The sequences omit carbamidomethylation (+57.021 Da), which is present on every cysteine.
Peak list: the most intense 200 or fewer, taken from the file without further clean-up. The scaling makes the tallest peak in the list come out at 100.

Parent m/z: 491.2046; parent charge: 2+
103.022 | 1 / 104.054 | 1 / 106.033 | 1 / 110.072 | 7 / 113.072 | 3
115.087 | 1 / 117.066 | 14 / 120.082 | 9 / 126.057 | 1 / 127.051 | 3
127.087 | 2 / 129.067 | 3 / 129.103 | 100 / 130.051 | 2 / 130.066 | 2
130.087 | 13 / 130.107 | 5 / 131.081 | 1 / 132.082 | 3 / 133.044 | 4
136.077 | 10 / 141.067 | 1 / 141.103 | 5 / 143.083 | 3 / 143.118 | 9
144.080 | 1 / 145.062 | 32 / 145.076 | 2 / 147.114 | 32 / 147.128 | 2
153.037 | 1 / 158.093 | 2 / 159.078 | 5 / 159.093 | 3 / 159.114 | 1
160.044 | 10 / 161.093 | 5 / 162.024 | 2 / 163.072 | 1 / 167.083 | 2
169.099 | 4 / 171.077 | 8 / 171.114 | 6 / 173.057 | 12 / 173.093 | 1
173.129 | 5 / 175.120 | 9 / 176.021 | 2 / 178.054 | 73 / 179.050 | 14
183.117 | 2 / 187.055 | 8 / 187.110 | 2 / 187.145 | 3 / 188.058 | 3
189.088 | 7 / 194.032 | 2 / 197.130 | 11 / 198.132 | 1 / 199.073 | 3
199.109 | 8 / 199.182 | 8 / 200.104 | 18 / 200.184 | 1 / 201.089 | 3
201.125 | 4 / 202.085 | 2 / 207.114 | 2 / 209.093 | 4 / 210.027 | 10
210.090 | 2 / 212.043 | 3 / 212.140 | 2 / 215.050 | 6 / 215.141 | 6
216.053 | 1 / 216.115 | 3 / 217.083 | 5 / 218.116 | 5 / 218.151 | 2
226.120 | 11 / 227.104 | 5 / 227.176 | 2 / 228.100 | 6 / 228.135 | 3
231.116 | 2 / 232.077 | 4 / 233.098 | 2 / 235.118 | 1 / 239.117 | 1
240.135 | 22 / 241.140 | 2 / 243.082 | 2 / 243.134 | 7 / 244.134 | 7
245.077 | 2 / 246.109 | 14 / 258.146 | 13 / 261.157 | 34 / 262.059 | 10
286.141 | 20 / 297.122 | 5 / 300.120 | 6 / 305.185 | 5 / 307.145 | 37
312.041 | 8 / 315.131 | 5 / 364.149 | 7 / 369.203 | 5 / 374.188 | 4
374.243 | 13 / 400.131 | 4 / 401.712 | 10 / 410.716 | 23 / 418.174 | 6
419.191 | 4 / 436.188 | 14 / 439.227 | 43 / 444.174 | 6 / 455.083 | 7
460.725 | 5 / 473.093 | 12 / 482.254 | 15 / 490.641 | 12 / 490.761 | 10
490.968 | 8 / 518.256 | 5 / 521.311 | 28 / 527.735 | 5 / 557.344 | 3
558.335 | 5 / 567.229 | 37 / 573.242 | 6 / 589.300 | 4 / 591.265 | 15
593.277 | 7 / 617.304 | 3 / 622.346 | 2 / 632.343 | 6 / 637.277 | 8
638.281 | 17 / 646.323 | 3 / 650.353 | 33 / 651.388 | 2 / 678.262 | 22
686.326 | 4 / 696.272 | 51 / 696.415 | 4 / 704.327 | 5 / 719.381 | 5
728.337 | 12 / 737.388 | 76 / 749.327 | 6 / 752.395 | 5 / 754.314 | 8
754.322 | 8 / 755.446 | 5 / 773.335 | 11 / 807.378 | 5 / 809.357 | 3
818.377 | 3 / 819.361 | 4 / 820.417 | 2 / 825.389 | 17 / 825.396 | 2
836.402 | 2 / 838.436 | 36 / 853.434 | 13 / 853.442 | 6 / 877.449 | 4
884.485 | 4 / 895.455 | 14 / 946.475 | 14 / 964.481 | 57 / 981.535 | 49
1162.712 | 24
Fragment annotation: [(179.050, "y1"), (307.145, "y2"), (436.188, "y3"), (567.229, "y4"), (696.272, "y5"), (809.357, "y6"), (173.057, "b2"), (286.141, "b3"), (418.174, "y3-18"), (678.262, "y5-18"), (145.062, "a2"), (258.146, "a3"), (104.054, "M immonium"), (133.044, "C(cam) immonium")]
Candidates:
1) DGLEMEKC 99%
Mods: only the fixed ones
Precursor error: +0.3 ppm
Explained intensity: 16%
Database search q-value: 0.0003
Organism: Homo sapiens
Neutral mass: 980.395 Da
Order not shown by the fragments: D1-G2

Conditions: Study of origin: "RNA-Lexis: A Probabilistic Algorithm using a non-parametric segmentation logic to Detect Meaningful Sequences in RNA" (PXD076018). The biological material was derived from Homo sapiens. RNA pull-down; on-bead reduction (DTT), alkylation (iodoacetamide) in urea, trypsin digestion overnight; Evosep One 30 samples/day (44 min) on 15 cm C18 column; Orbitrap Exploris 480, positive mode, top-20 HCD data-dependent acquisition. Digestion enzyme: trypsin. Mass spectrometer: Orbitrap Exploris 480. Multiply charged fragments may be listed at their singly charged m/z, since the data were charge-deconvoluted.